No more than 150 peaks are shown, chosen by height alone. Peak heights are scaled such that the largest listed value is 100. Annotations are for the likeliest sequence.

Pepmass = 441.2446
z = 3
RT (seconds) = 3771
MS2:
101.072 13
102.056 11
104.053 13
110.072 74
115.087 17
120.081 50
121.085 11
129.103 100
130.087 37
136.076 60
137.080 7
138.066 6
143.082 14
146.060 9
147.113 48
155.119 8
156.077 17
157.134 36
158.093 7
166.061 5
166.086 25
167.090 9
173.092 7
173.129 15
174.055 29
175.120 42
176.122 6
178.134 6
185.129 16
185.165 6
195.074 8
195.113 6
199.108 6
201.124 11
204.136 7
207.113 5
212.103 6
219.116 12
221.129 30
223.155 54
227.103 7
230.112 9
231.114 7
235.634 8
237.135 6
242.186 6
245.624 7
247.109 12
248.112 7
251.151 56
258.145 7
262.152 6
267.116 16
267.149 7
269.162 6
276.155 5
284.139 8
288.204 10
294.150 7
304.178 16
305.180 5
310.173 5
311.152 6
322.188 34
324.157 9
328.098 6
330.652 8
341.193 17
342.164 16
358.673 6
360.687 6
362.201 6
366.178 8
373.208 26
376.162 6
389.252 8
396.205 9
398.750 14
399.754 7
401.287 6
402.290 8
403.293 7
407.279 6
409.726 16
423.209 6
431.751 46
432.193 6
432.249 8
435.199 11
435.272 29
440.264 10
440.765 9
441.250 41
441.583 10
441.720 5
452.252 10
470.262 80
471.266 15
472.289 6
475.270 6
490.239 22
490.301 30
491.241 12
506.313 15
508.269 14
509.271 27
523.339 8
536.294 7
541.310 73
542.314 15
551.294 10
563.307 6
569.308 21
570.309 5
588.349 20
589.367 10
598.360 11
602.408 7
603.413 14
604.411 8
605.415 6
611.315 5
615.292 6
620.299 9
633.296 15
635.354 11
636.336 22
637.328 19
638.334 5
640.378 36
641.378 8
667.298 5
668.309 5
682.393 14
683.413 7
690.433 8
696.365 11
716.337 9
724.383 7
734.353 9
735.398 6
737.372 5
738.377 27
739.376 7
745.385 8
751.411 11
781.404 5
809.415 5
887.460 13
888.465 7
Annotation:
ion	m/z
y(1)	147.113
y(2)	276.155
y(3)	373.208
y(4)	470.262
y(4)²⁺	235.634
y(5)	598.360
y(7)	887.460
y(9)²⁺	536.294
b(2)	251.151
b(3)	322.188
b(4)	435.272
b(5)	506.313
b(6)	724.383
b(8)²⁺	475.270
y(1)-H2O	129.103
y(1)-NH3	130.087
y(2)-H2O	258.145
y(4)-H2O	452.252
b(3)-H2O	304.178
a(2)	223.155
a(4)	407.279
precursor³⁺	441.250
int(PPE)	324.157
E immonium	102.056
H immonium	110.072
b(3)-H2O iso1	305.180
precursor³⁺ iso1	441.583
y(4) iso1	471.266
y(7) iso1	888.465
Peptide: HIAIAW(diox)KPPEK - 0.90
Modifications: dioxidation on W6
Calculated mass: 1320.7190 Da
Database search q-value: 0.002
Protein match: Titin (TTN, Q8WZ42)

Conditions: Taxon: Homo sapiens. Sample conditions: run type: pooled QC; method: Q Exactive HF-X, label-free data-dependent acquisition, unfractionated. Digestion was done with trypsin. Frag. method: HCD.